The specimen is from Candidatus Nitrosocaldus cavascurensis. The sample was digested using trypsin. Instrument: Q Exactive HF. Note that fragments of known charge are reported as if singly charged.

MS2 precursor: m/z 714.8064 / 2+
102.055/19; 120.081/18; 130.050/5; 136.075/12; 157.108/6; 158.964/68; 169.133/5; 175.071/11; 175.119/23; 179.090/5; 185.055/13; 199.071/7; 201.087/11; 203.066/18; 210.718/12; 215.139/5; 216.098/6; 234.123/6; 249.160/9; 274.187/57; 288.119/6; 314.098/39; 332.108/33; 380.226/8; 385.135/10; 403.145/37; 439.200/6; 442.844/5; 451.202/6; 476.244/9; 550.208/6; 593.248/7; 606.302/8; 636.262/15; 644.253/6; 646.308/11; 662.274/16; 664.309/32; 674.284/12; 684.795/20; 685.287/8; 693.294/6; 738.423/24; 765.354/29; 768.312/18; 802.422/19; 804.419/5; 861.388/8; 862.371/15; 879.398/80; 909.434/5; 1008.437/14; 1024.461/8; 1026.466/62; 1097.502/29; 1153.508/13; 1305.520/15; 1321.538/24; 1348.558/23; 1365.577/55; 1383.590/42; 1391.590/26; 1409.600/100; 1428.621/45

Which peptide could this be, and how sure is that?
  DSEAFNTGMSDVR (99%)

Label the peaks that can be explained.
y1: 175.119
y2: 274.187
y4: 476.244
y6: 664.309
y7: 765.354
y8: 879.398
y9: 1026.466
y10: 1097.502
b2: 203.066
b3: 332.108
b4: 403.145
b5: 550.208
y1-H2O: 157.108
y8-H2O: 861.388
y8-NH3: 862.371
b2-H2O: 185.055
b3-H2O: 314.098
b4-H2O: 385.135
a2: 175.071
int. EA: 201.087
int. NT: 216.098
int. SEA: 288.119
imm. E: 102.055
imm. F: 120.081